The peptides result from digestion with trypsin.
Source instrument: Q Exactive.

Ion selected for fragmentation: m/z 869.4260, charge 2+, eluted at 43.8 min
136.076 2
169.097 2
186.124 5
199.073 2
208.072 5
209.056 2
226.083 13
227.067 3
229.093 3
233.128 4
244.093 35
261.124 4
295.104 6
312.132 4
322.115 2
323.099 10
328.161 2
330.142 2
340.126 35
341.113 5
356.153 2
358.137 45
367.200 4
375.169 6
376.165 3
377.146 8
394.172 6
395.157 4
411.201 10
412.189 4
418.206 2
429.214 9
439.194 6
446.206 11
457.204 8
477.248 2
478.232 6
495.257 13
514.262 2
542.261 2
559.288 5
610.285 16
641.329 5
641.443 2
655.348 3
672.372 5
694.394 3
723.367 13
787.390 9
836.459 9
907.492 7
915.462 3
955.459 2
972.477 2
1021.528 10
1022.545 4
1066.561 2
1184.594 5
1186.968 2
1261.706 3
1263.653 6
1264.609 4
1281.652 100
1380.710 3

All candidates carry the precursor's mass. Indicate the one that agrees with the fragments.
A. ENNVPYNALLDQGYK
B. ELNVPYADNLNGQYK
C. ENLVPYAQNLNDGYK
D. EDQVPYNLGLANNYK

Choose A, ENNVPYNALLDQGYK.

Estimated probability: 99%
Peak identities: 136.076 imm Y, 226.083 b2-H2O, 227.067 b2-NH3, 229.093 int. NN, 233.128 int. PY-CO, 244.093 b2, 261.124 int. PY, 328.161 int. NNV, 330.142 a3, 340.126 b3-H2O, 341.113 b3-NH3, 358.137 b3, 367.200 y3, 375.169 int. PYN, 439.194 b4-H2O, 446.206 int. PYNA, 457.204 b4, 477.248 y4-H2O, 478.232 y4-NH3, 495.257 y4, 559.288 int. PYNAL, 610.285 y5, 641.329 y11 2+, 672.372 int. PYNALL, 723.367 y6, 836.459 y7, 907.492 y8, 1021.528 y9, 1184.594 y10, 1263.653 y11-H2O, 1264.609 y11-NH3, 1281.652 y11, 1380.710 y12